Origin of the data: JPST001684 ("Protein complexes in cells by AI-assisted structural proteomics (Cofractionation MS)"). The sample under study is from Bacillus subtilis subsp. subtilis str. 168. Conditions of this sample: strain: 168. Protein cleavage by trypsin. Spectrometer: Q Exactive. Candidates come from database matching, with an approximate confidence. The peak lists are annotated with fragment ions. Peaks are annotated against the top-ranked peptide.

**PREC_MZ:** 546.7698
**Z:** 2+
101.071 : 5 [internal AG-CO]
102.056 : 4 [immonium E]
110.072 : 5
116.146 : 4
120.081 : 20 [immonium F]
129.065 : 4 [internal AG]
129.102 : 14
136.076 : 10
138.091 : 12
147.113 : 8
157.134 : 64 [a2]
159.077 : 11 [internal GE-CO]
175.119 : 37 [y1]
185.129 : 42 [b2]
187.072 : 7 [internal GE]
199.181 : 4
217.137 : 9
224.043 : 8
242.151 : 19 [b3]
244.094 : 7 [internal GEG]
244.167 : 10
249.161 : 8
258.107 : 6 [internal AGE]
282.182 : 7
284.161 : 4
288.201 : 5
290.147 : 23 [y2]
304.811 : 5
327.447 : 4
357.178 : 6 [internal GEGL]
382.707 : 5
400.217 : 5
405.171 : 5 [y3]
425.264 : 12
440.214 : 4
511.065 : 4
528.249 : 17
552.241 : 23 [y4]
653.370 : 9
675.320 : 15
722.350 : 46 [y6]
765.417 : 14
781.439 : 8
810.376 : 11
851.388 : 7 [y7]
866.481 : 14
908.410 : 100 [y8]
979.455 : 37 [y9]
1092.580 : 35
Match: LAGEGLFDDR
Conf.: high
Other possibilities: none found
Chemical formula: C47H73N13O17
Theoretical neutral mass: 1091.5247 Da
Precursor mass error: +0.3 ppm
Cleavages seen: 8 of 9
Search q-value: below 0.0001
Species: Bacillus subtilis
Order not shown by the fragments: G5-L6